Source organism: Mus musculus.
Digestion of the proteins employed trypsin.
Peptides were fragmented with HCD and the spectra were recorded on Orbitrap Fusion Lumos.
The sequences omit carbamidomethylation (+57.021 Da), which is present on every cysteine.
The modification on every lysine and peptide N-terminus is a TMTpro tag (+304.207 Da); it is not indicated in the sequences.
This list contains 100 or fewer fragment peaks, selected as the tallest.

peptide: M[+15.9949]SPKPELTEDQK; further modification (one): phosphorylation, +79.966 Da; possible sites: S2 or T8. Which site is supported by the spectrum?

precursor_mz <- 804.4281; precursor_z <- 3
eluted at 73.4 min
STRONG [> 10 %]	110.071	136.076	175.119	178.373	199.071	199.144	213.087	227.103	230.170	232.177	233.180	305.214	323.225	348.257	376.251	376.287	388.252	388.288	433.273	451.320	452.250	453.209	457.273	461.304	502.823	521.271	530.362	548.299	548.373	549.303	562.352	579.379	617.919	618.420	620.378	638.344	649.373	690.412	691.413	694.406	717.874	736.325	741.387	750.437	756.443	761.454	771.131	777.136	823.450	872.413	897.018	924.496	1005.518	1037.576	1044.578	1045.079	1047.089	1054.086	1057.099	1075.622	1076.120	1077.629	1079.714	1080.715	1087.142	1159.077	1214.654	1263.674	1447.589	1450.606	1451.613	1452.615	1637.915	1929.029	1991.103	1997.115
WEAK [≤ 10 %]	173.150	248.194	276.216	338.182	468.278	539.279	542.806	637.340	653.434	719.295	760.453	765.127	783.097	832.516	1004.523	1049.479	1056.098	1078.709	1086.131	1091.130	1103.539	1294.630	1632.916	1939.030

M[+15.9949]S[+79.9663]PKPELTEDQK, modified at S2. Agreement with y10++ at 897.018, y5 at 924.496 and y8 at 1263.674 is found for S2 but not for T8.

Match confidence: 99%
Explained peaks: 451.320 (y1), 579.379 (y2), 694.406 (y3), 823.450 (y4), 924.496 (y5), 1037.576 (y6), 1263.674 (y8), 897.018 (y10++), 452.250 (b1), 562.352 (y2-NH3), 521.271 (b2-H3PO4), 783.097 (prec-CH4SO+++), 305.214 (tag ion)